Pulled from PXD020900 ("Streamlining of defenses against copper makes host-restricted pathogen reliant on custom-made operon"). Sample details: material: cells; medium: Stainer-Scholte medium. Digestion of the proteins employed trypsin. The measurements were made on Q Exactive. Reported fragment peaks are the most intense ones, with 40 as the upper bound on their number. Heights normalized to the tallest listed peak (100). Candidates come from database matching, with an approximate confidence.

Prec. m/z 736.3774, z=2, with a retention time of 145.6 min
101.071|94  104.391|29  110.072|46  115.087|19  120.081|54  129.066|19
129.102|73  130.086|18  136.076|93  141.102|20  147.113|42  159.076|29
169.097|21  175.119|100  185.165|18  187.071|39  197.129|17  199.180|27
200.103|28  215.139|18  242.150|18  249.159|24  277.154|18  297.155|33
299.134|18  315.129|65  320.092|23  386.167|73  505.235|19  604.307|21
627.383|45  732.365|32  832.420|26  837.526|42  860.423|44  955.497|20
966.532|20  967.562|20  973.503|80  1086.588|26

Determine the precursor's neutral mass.
The calculation (m/z − 1.00728) × 2 returns 1470.740 Da.

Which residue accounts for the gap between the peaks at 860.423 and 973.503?
The spacing of 113.080 matches leucine or isoleucine (L/I), whose residue mass is 113.084.

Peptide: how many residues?
13 residues.

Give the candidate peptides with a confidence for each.
DAQAILQQVNTDR - very strong

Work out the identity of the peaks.
175.12 [y(1)], 101.07 [Q immonium], 973.50 [y(8)], 386.17 [b(4)], 315.13 [b(3)], 860.42 [y(7)], 187.07 [b(2)], 732.37 [y(6)], 159.08 [a(2)], 1086.59 [y(9)], 604.31 [y(5)], 955.50 [y(8)-18], 505.24 [y(4)]

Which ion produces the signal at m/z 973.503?
The identity of the m/z 973.503 peak is y(8): the last 8 residues (LQQVNTDR), charge 1+.

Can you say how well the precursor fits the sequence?
The expected m/z is 736.3786, making the error -1.6 ppm.